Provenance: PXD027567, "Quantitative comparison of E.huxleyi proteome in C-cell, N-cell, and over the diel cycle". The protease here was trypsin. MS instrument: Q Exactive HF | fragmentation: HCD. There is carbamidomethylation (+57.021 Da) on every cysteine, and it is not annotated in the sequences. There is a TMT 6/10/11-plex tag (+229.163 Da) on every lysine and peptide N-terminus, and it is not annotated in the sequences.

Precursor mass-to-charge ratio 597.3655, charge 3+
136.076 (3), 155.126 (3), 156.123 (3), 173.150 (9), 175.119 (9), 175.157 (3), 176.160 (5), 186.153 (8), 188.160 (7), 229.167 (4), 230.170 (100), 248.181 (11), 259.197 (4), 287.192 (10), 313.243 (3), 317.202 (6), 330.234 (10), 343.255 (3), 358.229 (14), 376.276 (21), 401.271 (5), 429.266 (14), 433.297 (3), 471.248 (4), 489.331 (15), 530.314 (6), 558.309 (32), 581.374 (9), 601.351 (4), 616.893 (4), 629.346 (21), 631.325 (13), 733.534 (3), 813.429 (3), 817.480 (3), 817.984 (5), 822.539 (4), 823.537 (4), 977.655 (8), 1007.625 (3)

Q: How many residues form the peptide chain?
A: It has 11 residues.

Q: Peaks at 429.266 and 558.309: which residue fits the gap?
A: Difference 129.043, in line with glutamate (E) (residue mass 129.043).

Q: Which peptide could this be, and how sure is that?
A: GAAEAPSPFKK
Match confidence: very high
Alternative assignments: none close

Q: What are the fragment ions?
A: 230.170 [tag ion] | 259.197 [a1] | 287.192 [b1] | 330.234 [a2] | 358.229 [b2] | 376.276 [y1] | 401.271 [a3] | 429.266 [b3] | 489.331 [y4^2] | 530.314 [a4] | 558.309 [b4] | 581.374 [y6^2] | 601.351 [a5] | 616.893 [y7^2] | 629.346 [b5] | 733.534 [y2] | 813.429 [b7] | 977.655 [y4]

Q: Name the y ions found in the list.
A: y1, y2, y4, y6 and y7.

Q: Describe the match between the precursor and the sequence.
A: Computed m/z 597.3642, giving +2.2 ppm error.

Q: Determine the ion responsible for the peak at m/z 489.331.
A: m/z 489.331 is identified as y4^2, representing the last 4 residues (PFKK), charge 2+.